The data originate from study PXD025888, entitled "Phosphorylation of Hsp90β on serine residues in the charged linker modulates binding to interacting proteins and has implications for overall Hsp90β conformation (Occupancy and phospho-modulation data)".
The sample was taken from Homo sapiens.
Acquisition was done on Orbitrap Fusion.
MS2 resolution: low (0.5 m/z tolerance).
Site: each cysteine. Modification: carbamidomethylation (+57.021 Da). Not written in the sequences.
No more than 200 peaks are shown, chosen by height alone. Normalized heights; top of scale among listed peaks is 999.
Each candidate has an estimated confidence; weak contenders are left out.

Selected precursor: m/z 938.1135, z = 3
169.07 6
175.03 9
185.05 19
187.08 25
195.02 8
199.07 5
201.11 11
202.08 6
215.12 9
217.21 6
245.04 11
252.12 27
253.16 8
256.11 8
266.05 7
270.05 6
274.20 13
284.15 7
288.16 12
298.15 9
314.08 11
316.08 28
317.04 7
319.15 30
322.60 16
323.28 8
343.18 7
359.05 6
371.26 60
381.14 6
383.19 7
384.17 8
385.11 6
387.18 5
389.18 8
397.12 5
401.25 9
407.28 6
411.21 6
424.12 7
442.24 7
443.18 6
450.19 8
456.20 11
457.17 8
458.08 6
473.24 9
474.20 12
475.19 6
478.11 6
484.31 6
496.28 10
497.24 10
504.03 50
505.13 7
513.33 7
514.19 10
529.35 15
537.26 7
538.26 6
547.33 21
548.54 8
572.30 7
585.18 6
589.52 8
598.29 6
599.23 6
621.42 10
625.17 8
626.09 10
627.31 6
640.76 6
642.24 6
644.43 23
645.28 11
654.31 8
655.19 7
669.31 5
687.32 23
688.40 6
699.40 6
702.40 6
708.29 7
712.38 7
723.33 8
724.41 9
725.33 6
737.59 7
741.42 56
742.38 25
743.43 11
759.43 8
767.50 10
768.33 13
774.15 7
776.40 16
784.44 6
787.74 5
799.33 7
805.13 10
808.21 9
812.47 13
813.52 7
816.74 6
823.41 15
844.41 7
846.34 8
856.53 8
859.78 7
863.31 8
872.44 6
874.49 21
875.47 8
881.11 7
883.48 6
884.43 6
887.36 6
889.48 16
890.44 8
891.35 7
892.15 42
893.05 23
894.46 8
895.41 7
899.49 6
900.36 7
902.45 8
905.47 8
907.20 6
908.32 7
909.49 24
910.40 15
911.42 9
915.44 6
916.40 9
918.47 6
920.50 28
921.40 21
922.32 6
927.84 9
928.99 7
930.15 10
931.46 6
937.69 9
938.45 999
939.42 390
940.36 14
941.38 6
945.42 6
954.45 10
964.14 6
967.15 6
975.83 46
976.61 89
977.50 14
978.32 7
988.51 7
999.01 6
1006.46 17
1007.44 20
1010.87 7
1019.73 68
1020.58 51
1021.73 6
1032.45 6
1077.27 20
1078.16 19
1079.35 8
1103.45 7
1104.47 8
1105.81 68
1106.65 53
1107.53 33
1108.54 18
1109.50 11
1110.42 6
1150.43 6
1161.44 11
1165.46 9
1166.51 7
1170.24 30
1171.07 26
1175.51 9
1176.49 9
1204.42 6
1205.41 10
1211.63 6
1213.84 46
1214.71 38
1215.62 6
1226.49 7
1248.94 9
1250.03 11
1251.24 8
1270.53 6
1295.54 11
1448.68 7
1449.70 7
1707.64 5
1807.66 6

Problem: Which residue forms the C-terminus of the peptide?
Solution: Arginine [R].

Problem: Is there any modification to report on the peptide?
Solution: Yes. The peptide carries the following: a heavy SILAC label on R14 and a heavy SILAC label on R28.

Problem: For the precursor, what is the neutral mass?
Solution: 2811.319 Da, obtained as 3 × (m/z − 1.00728).

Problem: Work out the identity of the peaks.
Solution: 185.05: y1+ +R[Label:13C(6)15N(4)], 256.11: y2+ +A, 450.19: y4+ +PP, 547.33: y5+ +P, 274.20: y5++, 644.43: y6+ +P, 741.42: y7+ +P, 371.26: y7++, 812.47: y8+ +A, 909.49: y9+ +P, 1006.46: y10+ +P, 504.03: y10++, 1448.68: y14+, 808.21: y15++ +R[Label:13C(6)15N(4)], 892.15: y17++ +PA, 975.83: y19++ +PA, 1019.73: y20++ +S, 1077.27: y21++ +D, 1105.81: y22++ +G, 1170.24: y23++ +E, 1213.84: y24++ +S, 187.08: b2+ +AD, 316.08: b3+ +E, 387.18: b4+ +A, 474.20: b5+ +S, 724.41: y7-NH3+, 988.51: y10-H2O+, 169.07: b2-H2O+, 456.20: b5-H2O+, 585.18: b6-H2O+, 642.24: b7-H2O+, 288.16: a3+, 645.28: y6+ isotope, 725.33: y7-NH3+ isotope, 742.38: y7+ isotope, 813.52: y8+ isotope, 910.40: y9+ isotope, 1449.70: y14+ isotope

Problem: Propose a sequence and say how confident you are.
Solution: {"ADEASEGDSPAPAR[Label:13C(6)15N(4)]PEDTPPAPPPPPAR[Label:13C(6)15N(4)]": "very high"}

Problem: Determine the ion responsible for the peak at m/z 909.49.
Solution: That peak, m/z 909.49, is y9+: the last 9 residues (PAPPPPPAR), charge 1+.

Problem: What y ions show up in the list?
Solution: y1, y2, y4, y5, y6, y7, y8, y9, y10, y14, y15, y17, y19, y20, y21, y22, y23 and y24.